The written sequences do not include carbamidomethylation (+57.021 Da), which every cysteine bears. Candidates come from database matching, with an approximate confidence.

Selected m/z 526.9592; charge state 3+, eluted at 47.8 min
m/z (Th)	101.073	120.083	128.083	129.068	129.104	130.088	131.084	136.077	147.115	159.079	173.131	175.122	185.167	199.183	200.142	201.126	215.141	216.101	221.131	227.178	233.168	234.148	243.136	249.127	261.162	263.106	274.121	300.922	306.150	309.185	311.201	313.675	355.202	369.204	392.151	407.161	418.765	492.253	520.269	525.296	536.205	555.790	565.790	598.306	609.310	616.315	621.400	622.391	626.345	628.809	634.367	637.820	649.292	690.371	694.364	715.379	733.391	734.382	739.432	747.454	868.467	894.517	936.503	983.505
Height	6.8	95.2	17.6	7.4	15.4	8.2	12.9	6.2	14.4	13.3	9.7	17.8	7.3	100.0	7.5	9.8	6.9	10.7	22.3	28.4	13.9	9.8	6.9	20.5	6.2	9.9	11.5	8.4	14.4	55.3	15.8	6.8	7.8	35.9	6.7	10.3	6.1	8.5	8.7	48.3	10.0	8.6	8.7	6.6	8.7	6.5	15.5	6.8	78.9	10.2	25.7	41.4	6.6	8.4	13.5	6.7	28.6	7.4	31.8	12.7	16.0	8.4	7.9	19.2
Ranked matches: {"ISEGQKVDFDLLSK": "good"}
Formula: C70H115N17O24; Monoisotopic mass: 1577.8301 Da; Bond coverage: 4 of 13; Taxon: Carnobacterium maltaromaticum; Residues whose order the peaks leave open: E3-L12
Annotated peaks:
- immonium Q, 101.073
- immonium F, 120.083
- y1-18, 129.104
- y1-17, 130.088
- y1, 147.115
- a2, 173.131
- b2, 201.126
- y2, 234.148
- y13^2, 733.391

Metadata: Conditions of this sample: material: bacterial cells; medium: meat simulation medium; time: exponential growth phase. Cleaved with trypsin. Run on Q Exactive HF-X, fragmented with HCD.